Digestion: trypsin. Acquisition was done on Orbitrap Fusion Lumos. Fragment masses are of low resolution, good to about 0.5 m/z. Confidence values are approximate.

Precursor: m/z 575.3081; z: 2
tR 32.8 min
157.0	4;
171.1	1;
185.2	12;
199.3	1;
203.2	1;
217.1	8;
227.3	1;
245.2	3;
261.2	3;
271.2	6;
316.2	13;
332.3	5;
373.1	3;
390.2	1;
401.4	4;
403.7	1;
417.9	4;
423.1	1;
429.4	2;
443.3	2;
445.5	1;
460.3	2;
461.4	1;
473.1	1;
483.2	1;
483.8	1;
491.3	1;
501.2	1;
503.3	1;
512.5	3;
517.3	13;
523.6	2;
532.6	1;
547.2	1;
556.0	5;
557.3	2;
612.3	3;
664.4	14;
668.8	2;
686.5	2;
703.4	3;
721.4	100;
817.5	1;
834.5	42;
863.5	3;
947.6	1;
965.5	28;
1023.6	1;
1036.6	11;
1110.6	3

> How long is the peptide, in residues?
Length: 12 residues.

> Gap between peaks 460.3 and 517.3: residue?
The difference is 57.0, which corresponds to glycine (G), residue mass 57.0.

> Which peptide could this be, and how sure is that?
LAMIGFGQAGGK
Certainty: very strong, 99%
Could also be: -

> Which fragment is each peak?
y3+ at 261.2, y4+ at 332.3, y5+ at 460.3, y6+ at 517.3, y7+ at 664.4, y8+ at 721.4, y9+ at 834.5, y9++ at 417.9, y10+ at 965.5, y11+ at 1036.6, b2+ at 185.2, b3+ at 316.2, y8-H2O+ at 703.4, a2+ at 157.0, a4+ at 401.4

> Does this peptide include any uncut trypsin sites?
No missed cleavages.

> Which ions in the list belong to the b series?
b2 and b3.